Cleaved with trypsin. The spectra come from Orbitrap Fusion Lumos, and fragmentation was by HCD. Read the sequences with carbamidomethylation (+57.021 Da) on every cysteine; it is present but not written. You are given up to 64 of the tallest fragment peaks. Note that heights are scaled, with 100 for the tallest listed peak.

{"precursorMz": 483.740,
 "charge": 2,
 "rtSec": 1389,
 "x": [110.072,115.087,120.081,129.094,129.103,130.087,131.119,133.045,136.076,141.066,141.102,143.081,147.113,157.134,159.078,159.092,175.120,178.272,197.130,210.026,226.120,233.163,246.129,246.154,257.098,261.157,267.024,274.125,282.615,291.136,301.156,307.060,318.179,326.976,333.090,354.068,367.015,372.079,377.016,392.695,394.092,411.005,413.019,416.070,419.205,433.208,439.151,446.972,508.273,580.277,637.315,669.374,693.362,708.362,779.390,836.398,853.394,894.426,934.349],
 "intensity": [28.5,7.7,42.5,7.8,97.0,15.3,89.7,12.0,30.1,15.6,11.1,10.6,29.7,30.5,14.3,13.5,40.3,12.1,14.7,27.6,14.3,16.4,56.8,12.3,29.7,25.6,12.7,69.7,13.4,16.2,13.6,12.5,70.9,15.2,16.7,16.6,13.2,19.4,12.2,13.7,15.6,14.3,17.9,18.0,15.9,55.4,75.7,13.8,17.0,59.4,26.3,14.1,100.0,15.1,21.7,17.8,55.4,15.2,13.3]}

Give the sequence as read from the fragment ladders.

With m/z 483.740 and charge 2+, the precursor has a neutral mass of 965.465 Da.

y ladder from the C-terminus, baseline water + proton = 19.018:
y1 147.113: +128.095 = K
y2 261.157: +114.044 = N
y3 318.179: +57.022 = G
y4 433.208: +115.029 = D
y5 580.277: +147.069 = F
y6 693.362: +113.085 = L/I
y7 853.394: +160.032 = C(+57.02)
Subtract the last y ion from the whole peptide (MH+): 113.08 = L/I

Matched to LCLFDGNK, 965.464 Da calc. The masses do not tell L from I, so that choice is not read from the ladders.

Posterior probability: 99%
Peak labels:
- y1 +K, 147.113
- y2 +N, 261.157
- y3 +G, 318.179
- y4 +D, 433.208
- y5 +F, 580.277
- y6 +L, 693.362
- y7 +C, 853.394
- b2 +LC, 274.125
- y1-H2O, 129.103
- y1-NH3, 130.087
- y3-NH3, 301.156
- a2, 246.129
- immonium F, 120.081
- immonium C(cam), 133.045